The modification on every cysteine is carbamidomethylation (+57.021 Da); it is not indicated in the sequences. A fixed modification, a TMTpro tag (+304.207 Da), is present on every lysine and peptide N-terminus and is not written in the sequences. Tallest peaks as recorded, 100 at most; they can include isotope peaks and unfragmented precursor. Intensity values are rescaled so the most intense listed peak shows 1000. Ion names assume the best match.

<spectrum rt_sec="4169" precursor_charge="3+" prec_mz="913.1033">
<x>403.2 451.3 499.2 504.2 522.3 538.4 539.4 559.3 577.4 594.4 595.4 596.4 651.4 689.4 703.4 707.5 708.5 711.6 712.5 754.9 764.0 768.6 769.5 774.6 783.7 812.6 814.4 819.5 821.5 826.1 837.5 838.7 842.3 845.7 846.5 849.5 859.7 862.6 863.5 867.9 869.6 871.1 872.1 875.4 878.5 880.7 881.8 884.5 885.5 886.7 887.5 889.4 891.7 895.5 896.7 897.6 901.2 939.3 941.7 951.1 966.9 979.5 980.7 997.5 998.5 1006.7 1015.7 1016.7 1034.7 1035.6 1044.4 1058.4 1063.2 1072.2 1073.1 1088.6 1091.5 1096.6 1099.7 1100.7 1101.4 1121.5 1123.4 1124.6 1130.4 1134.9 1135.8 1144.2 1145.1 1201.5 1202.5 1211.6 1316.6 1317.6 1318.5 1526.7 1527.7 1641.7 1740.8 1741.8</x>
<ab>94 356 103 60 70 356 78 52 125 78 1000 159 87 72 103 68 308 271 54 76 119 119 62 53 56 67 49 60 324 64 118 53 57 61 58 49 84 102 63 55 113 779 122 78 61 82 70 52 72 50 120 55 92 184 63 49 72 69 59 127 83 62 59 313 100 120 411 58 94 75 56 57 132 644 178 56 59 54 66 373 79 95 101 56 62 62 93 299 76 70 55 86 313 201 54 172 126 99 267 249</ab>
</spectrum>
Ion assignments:
451.3  y1 +K
538.4  y2 +S
595.4  y3 +G
708.5  y4 +I
837.5  y5 +E
997.5  y6 +C
499.2  y6++
1096.6  y7 +V
1211.6  y8 +D
711.6  y10++ +PI
826.1  y12++ +ND
1123.4  y17++
1201.5  b8
1316.6  b9 +D
1526.7  b11 +PI
764.0  b11++
1641.7  b12 +D
821.5  b12++
1740.8  b13 +V
871.1  b13++
951.1  b14++ +C
1015.7  b15++ +E
1072.2  b16++ +I
1100.7  b17++ +G
1144.2  b18++ +S
577.4  y3-H2O
819.5  y5-H2O
979.5  y6-H2O
754.9  b11-H2O++
1063.2  b16-H2O++
1091.5  b17-H2O++
539.4  y2 isotope
596.4  y3 isotope
838.7  y5 isotope
998.5  y6 isotope
1202.5  b8 isotope
1317.6  b9 isotope
1527.7  b11 isotope
1741.8  b13 isotope
Best candidate: STN[Deamidated]CFGDNDPIDVCEIGSK
Estimated probability: 0.50
Competing matches: STNCFGDN[Deamidated]DPIDVCEIGSK (0.45)
Positional isomers that this scan does not fully resolve.
Species: Homo sapiens; Observed mass: 2736.288 Da

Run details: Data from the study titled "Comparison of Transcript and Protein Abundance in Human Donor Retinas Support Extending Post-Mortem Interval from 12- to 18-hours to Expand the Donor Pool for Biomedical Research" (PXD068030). Sample species: Homo sapiens. The sample: material: retina (macular punch inferior to fovea); mixed in multiplex: post-mortem interval 12 h and 18 h, 7 donors; fraction: high pH fraction 21% acetonitrile. The sample was digested using trypsin. Peptides were fragmented with CID and the spectra were recorded on Orbitrap Eclipse. The fragment scans are low resolution (about ±0.5 m/z).